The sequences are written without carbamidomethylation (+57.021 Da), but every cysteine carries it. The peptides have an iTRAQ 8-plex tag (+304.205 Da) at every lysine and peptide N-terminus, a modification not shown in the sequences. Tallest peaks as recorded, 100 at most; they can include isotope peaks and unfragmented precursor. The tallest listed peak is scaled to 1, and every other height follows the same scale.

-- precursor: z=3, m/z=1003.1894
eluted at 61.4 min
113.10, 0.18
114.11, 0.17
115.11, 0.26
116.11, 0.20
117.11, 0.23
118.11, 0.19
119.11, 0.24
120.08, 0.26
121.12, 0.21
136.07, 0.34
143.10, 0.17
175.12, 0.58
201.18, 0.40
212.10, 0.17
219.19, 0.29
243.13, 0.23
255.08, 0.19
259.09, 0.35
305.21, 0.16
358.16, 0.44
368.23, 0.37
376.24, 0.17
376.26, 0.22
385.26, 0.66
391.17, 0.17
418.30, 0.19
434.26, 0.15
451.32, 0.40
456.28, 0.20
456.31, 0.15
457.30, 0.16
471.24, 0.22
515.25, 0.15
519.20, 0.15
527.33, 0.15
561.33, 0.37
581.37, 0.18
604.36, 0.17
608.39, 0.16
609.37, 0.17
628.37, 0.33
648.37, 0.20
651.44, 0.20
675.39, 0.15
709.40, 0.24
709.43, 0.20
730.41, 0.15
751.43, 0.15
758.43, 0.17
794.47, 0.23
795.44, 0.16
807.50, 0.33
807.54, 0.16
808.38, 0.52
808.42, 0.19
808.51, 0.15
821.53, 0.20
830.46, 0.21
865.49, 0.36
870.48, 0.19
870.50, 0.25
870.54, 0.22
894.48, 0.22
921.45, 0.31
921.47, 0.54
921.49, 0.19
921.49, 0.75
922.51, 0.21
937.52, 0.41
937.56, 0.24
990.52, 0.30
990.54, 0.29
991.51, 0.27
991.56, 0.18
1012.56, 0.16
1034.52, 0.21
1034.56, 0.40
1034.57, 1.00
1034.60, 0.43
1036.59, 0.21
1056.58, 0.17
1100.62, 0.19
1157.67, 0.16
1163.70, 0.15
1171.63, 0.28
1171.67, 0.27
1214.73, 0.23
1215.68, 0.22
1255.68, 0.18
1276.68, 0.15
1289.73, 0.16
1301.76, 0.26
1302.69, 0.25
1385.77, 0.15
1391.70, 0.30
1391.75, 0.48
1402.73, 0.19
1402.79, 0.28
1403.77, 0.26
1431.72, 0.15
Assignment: no peptide assigned
Precursor neutral mass: 3006.546 Da

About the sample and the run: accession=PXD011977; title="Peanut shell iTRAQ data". The sample material stems from Arachis hypogaea. Recorded for this sample: run type: fraction series; material: shell; extract: high-pH reversed-phase peptide fraction; itraq channels: mixed treatment conditions. For digestion, trypsin was used. Spectra from TripleTOF 5600.